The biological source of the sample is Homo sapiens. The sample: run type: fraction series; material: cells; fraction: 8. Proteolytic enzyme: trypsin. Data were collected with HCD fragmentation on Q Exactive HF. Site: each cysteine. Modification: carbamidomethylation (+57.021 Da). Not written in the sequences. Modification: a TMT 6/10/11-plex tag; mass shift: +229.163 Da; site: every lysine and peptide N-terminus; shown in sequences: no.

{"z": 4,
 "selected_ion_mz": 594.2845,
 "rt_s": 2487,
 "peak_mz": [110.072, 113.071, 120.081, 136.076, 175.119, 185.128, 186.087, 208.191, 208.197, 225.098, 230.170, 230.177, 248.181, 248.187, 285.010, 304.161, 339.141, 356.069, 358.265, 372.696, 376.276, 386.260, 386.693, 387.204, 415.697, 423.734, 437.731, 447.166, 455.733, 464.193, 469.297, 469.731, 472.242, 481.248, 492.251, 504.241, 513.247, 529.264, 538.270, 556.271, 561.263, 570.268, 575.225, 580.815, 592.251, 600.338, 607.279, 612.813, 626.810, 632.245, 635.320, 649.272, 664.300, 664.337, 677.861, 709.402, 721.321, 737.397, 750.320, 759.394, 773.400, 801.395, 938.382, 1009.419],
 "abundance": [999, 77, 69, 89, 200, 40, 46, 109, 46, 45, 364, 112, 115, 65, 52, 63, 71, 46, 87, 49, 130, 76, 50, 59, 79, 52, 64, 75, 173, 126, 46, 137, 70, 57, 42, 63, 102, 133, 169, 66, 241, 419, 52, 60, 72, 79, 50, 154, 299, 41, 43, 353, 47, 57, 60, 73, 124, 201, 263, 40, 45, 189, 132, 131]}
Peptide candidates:
#1 GVM(+15.99)MHHSNLIAGMTGQCER (toss-up)
#2 GVMM(+15.99)HHSNLIAGMTGQCER (toss-up)
The doubt is over which residue is modified.
Organism: Homo sapiens; Measured neutral mass: 2373.109 Da
What each peak is, taking the likeliest candidate: 110.07 imm(H), 175.12 y1, 185.13 int IA, 186.09 int GQ, 225.10 int HS, 230.17 cleaved tag, 304.16 y2, 339.14 int HSN, 358.27 a2, 386.26 b2, 447.17 y3-NH3, 464.19 y3, 469.30 b3-CH4SO, 469.73 b6++, 504.24 b7-H2O++, 513.25 b7++, 561.26 b8-H2O++, 570.27 b8++, 575.23 y4-NH3, 592.25 y4, 600.34 b4-CH4SO, 626.81 b9++, 632.25 y5-NH3, 649.27 y5, 664.34 b4, 737.40 b5-CH4SO, 750.32 y6, 773.40 a5, 801.40 b5, 938.38 y8, 1009.42 y9